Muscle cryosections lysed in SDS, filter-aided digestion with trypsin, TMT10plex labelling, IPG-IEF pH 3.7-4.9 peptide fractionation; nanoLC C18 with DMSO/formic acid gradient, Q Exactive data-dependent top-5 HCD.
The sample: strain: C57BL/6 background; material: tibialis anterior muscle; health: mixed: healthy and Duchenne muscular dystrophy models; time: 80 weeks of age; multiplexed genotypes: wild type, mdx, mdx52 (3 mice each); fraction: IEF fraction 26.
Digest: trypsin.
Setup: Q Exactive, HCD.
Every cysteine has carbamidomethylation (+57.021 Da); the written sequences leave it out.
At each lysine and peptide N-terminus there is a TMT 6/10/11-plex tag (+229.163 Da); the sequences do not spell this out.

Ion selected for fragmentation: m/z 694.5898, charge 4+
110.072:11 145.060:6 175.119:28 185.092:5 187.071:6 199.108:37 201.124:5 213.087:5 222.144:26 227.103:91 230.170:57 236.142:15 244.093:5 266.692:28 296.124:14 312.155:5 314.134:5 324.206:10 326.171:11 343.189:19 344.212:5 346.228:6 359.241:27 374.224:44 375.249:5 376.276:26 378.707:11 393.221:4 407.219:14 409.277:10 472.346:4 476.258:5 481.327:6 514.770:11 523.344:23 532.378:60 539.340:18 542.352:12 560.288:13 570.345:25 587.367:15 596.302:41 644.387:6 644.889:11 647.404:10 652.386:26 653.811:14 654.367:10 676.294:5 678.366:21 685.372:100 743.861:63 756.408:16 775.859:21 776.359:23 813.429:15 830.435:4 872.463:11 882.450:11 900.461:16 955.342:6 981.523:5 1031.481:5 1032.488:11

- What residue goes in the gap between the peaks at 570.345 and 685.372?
  The gap amounts to 115.027; the matching residue is aspartate (D) at residue mass 115.027.

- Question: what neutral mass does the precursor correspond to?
  The neutral mass is 2774.330 Da, from (m/z − 1.00728) × 4.

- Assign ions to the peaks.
  * 110.072 = immonium H
* 175.119 = y1
* 230.170 = tag ion
* 244.093 = int(DAG)
* 266.692 = y2(2+)
* 296.124 = int(SPE-18)
* 312.155 = int(PVD)
* 314.134 = int(SPE)
* 324.206 = y3(2+)
* 326.171 = int(PEV)
* 346.228 = a2
* 374.224 = b2
* 514.770 = y6(2+)
* 532.378 = y2
* 542.352 = a4
* 570.345 = b4
* 596.302 = y7(2+)
* 647.404 = y3
* 653.811 = y8(2+)
* 685.372 = b5
* 743.861 = y10-64(2+)
* 756.408 = b6
* 775.859 = y10(2+)
* 776.359 = y10(2+) iso1
* 813.429 = b7
* 872.463 = a8
* 882.450 = b8-18
* 900.461 = b8

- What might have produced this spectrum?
  GSPVDAGSPEVPM(ox)DYHEDDKR, 99%

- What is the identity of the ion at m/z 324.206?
  mz=324.206; ion=y3(2+); description=the last 3 residues (DKR), charge 2+